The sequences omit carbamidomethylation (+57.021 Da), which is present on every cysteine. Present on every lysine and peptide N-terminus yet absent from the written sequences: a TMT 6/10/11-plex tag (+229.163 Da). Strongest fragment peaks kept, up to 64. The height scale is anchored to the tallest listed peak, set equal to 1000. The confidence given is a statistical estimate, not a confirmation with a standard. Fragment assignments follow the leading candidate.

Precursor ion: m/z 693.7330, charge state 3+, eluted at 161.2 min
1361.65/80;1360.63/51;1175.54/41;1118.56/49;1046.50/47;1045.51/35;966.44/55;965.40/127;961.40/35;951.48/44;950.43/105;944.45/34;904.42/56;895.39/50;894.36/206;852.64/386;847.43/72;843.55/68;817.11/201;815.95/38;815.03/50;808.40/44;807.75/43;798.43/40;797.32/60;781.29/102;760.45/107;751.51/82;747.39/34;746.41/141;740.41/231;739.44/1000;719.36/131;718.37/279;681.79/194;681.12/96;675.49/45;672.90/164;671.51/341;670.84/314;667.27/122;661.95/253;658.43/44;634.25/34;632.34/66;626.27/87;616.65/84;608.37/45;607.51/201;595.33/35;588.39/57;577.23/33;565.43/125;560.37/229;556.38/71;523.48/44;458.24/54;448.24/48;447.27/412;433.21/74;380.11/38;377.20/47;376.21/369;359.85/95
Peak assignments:
| m/z | ion |
|---|---|
| 376.21 | y1 |
| 377.20 | y1 13C |
| 447.27 | y2 |
| 448.24 | y2 13C |
| 458.24 | b2 |
| 556.38 | y10-H2O²⁺ |
| 560.37 | y3 |
| 565.43 | y10²⁺ |
| 588.39 | b11²⁺ |
| 616.65 | b12²⁺ |
| 626.27 | b4 |
| 658.43 | b13-H2O²⁺ |
| 661.95 | y13-H2O²⁺ |
| 667.27 | b13²⁺ |
| 670.84 | y13²⁺ |
| 718.37 | y14-H2O²⁺ |
| 739.44 | b5 |
| 740.41 | b5 13C |
| 746.41 | y5 |
| 747.39 | y5 13C |
| 751.51 | b15-H2O²⁺ |
| 760.45 | b15²⁺ |
| 817.11 | b16²⁺ |
| 843.55 | b17-H2O²⁺ |
| 847.43 | y6 |
| 852.64 | b17²⁺ |
| 904.42 | y7 |
| 944.45 | y8-NH3 |
| 950.43 | b8 |
| 951.48 | b8 13C |
| 961.40 | y8 |
| 1118.56 | b10 |
| 1175.54 | b11 |
Putative peptide: DLPALPGGPAGGTGELAK - 0.99
Error: -0.3 ppm
Protein: Endonuclease G, mitochondrial (Endog, O08600)
Position in protein: 46-63
Precursor neutral mass: 2078.177 Da
Order not fixed by the main ion series: D1-L2, P3-A4, P6-G8, P9-A10, G14-E15

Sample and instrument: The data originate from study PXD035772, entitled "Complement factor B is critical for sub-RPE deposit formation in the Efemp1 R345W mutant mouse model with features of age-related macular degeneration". Organism(s): Mus musculus. For digestion, trypsin was used. Acquisition details: instrument Orbitrap Fusion Lumos, fragmentation CID. Fragments were measured at unit resolution, so match them within 0.5 m/z.